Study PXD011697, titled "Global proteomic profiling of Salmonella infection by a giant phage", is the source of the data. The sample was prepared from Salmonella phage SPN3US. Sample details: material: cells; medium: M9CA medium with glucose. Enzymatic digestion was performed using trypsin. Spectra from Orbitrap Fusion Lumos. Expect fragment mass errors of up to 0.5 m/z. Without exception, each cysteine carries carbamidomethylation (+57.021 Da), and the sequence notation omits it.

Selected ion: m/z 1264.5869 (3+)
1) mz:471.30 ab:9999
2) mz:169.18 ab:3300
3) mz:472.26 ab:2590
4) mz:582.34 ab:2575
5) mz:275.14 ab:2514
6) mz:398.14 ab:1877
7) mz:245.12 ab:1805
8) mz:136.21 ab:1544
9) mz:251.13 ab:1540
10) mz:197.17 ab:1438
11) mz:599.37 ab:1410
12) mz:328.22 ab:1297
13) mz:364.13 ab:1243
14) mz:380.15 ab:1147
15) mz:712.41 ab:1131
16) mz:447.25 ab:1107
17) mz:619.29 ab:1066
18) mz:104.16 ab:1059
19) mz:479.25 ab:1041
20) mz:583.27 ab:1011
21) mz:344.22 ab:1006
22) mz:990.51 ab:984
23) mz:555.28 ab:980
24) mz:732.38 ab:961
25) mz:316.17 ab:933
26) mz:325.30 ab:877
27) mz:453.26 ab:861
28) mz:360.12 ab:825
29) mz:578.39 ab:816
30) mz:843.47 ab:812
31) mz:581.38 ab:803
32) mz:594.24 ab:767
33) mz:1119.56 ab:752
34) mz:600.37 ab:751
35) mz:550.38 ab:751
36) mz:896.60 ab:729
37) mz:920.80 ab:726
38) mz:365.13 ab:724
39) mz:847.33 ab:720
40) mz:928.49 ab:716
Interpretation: YSM[Oxidation]PVPMM[Oxidation]NIINGGEHADNNVDIQEFMIQPVGAK (30%); alternatively YSM[Oxidation]PVPM[Oxidation]MNIINGGEHADNNVDIQEFMIQPVGAK (30%); alternatively YSMPVPM[Oxidation]M[Oxidation]NIINGGEHADNNVDIQEFMIQPVGAK (25%)
These differ only in where the modification sits.
Precursor neutral mass: 3790.739 Da
Interpreted peaks (top candidate):
ion	m/z
immonium M	104.16
b2	251.13
y3	275.14
b3-H2O	380.15
b3	398.14
y5-H2O	453.26
y5	471.30
y5 isotope	472.26
y6-H2O	581.38
y6-NH3	582.34
y6-NH3 isotope	583.27
b5	594.24
y6	599.37
y7	712.41
y8	843.47
y9	990.51
y10	1119.56